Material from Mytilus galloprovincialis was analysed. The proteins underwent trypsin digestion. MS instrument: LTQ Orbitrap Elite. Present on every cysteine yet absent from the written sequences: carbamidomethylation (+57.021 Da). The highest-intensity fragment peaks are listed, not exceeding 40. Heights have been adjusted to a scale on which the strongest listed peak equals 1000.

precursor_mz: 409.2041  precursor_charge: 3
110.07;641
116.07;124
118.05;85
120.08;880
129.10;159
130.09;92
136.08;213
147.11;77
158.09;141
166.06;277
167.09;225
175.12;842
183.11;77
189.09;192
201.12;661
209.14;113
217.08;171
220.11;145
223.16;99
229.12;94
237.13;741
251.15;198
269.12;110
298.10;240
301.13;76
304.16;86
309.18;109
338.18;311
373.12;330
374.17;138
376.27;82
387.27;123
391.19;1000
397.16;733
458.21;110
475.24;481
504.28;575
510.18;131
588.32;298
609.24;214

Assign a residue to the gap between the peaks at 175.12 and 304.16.
The two peaks differ by 129.04; this matches glutamate (E), residue mass 129.04.

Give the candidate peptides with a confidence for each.
VHCPDLLSER (firm)

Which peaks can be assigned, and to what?
imm. H = 110.07, y1-NH3 = 158.09, y1 = 175.12, int LS-H2O = 183.11, int SE-CO = 189.09, int LS = 201.12, a2 = 209.14, int SE = 217.08, int DL = 229.12, b2 = 237.13, int HC = 298.10, y2 = 304.16, int CPD = 373.12, y3-NH3 = 374.17, y3 = 391.19, b3 = 397.16, y4 = 504.28, int HCPD = 510.18, b5 = 609.24

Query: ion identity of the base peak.
The peak at m/z 391.19 comes from y3, that is, the last 3 residues (SER), charge 1+.

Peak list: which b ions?
b2, b3 and b5.

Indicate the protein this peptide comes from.
Aspartate--tRNA ligase, cytoplasmic (MGAL_10B051379, A0A8B6CA44), residues 332 to 341.